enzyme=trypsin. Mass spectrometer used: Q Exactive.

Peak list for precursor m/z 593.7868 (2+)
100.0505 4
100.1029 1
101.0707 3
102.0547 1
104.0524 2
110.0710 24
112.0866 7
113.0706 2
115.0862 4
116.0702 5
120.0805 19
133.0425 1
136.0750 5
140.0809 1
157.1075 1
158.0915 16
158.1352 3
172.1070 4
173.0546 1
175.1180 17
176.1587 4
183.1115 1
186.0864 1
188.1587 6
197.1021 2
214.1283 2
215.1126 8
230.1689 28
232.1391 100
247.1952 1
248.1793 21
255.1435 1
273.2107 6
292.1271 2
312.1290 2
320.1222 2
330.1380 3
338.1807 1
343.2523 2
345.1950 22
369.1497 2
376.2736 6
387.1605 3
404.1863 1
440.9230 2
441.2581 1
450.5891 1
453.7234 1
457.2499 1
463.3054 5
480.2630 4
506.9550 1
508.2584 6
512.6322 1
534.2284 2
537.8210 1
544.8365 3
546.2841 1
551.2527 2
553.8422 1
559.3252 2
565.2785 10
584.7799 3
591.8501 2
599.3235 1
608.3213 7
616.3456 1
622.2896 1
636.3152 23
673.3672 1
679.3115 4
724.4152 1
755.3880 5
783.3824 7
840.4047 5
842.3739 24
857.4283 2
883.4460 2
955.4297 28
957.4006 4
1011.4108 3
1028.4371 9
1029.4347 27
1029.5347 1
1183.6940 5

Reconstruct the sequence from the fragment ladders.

The precursor ion (m/z 593.7868, charge 2+) has a neutral mass of 1185.559 Da.

y series from the C-terminal end, starting value H2O + H+ (19.018):
y1 175.1180: +156.1002 = R
y2 232.1391: +57.0211 = G
y4 404.1863: +172.0472 = possibly D + G
y5 551.2527: +147.0664 = F
y6 622.2896: +71.0369 = A
y7 679.3115: +57.0219 = G
y8 842.3739: +163.0624 = Y
Step from the final y ion to the whole peptide (MH+): 344.19 = D with the terminal +229.16

b ions read from the N-terminal end; the starting point is a proton (1.007):
b1 345.1950: +344.1877 = D with the terminal +229.16
b2 508.2584: +163.0634 = Y
b3 565.2785: +57.0201 = G
b4 636.3152: +71.0367 = A
b5 783.3824: +147.0672 = F
b6 840.4047: +57.0223 = G
b7 955.4297: +115.0250 = D
From the last b ion to the whole peptide (MH+ - H2O): 213.13 = possibly G + R, or N + V

(tmt)-DYGAFGDGR, calculated mass 1185.562 Da, is the peptide that was matched.

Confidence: firm
Peaks accounted for:
Imm-R-NH3 112.0866
Imm-F 120.0805
Imm-Y 136.0750
y1-H2O 157.1075
y1-NH3 158.0915
int. GD 173.0546
y1 175.1180
y2-H2O 214.1283
y2-NH3 215.1126
intact tag 230.1689
y2 232.1391
int. YGA 292.1271
int. FGD 320.1222
y3-NH3 330.1380
b1 345.1950
y4-NH3 387.1605
y4 404.1863
a2 480.2630
b2 508.2584
y5-NH3 534.2284
y5 551.2527
b3 565.2785
parent-H2O++ 584.7799
a4 608.3213
y6 622.2896
b4 636.3152
y7 679.3115
a5 755.3880
b5 783.3824
b6 840.4047
y8 842.3739
b7 955.4297